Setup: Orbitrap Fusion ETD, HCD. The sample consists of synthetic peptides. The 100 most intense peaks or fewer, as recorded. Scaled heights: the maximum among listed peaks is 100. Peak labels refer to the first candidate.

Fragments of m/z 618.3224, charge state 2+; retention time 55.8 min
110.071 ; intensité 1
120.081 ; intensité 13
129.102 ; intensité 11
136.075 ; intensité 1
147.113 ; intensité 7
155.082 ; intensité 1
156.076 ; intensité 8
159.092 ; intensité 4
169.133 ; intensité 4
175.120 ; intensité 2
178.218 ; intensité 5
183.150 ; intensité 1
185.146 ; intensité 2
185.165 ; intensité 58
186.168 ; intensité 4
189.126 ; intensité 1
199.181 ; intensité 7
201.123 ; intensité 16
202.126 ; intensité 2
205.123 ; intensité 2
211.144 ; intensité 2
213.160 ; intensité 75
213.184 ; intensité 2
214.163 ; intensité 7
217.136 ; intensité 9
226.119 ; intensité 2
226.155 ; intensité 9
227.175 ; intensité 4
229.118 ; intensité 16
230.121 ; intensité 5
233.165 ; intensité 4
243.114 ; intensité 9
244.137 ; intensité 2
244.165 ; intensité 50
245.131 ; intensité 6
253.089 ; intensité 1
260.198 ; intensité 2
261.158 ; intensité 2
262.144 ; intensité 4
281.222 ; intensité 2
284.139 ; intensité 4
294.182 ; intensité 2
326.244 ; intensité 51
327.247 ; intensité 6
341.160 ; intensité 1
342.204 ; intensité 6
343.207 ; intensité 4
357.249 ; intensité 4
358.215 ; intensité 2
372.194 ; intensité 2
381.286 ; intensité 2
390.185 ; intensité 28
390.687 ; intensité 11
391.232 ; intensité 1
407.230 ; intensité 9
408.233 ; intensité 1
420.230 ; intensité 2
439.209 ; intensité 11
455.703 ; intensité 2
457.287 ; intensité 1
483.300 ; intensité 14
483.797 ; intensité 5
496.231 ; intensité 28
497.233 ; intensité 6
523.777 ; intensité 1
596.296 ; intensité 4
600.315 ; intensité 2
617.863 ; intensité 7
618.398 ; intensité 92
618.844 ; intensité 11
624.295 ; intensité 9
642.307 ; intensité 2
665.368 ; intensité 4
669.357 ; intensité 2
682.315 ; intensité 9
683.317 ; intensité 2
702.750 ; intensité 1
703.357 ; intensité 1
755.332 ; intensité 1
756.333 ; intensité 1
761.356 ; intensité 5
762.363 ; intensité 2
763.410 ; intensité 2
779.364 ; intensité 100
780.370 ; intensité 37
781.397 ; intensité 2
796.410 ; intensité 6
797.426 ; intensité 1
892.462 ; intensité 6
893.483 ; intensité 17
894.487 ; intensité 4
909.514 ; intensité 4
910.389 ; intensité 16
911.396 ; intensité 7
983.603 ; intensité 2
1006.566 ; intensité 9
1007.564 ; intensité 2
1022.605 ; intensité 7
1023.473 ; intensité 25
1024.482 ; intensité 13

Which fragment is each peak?
| m/z | ion |
|---|---|
| 156.076 | y1 |
| 439.209 | y3 |
| 496.231 | y4 |
| 682.315 | y5 |
| 779.364 | y6 |
| 390.185 | y6^2 |
| 910.389 | y7 |
| 455.703 | y7^2 |
| 1023.473 | y8 |
| 213.160 | b2 |
| 326.244 | b3 |
| 457.287 | b4 |
| 797.426 | b7 |
| 185.165 | a2 |
| 155.082 | internal GP |
| 217.136 | internal LM-CO |
| 245.131 | internal LM |
| 284.139 | internal PW |
| 341.160 | internal PWG |
| 624.295 | internal PWGPW |
| 110.071 | imm(H) |
| 159.092 | imm(W) |
| 186.168 | a2+i |
| 214.163 | b2+i |
| 327.247 | b3+i |
| 390.687 | y6^2+i |
| 497.233 | y4+i |
| 683.317 | y5+i |
| 780.370 | y6+i |
| 911.396 | y7+i |
| 1024.482 | y8+i |

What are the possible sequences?
LVLMPWGPWH
Confidence: 0.99

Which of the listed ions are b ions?
b2, b3, b4 and b7.

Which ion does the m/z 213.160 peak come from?
That peak, m/z 213.160, is b2: the first 2 residues (LV), charge 1+.

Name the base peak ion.
The peak at m/z 779.364 belongs to y6, i.e. the last 6 residues (PWGPWH), charge 1+.